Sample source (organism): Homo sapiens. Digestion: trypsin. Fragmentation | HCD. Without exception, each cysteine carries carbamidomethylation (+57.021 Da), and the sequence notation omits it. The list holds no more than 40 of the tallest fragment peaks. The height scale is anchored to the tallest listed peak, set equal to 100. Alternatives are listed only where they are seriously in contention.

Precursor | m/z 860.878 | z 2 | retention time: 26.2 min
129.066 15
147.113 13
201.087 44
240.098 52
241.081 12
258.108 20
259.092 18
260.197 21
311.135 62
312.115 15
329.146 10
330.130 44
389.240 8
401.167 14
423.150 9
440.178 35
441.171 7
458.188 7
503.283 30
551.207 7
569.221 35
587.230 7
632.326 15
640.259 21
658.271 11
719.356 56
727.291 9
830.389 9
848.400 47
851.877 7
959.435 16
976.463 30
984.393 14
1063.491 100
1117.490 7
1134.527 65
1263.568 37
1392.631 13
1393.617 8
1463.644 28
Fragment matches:
| m/z | ion |
|---|---|
| 147.113 | y1 |
| 201.087 | int. AE |
| 240.098 | b2-H2O |
| 241.081 | b2-NH3 |
| 258.108 | b2 |
| 259.092 | int. EE |
| 260.197 | y2 |
| 311.135 | b3-H2O |
| 329.146 | b3 |
| 330.130 | int. AEE |
| 389.240 | y3 |
| 401.167 | int. AEEA |
| 440.178 | b4-H2O |
| 458.188 | b4 |
| 503.283 | y4 |
| 569.221 | b5-H2O |
| 587.230 | b5 |
| 632.326 | y5 |
| 640.259 | b6-H2O |
| 658.271 | b6 |
| 719.356 | y6 |
| 727.291 | b7-H2O |
| 830.389 | y7-H2O |
| 848.400 | y7 |
| 851.877 | precursor-H2O++ |
| 959.435 | y8-NH3 |
| 976.463 | y8 |
| 984.393 | b9-H2O |
| 1063.491 | y9 |
| 1134.527 | y10 |
| 1263.568 | y11 |
| 1463.644 | y13 |
Peptide: Q[Deamidated]QAEEASQESENELK, moderate, 75%; else QQ[Deamidated]AEEASQESENELK, very low, 25%
The peaks do not settle the modification site.
Precursor neutral mass: 1719.741 Da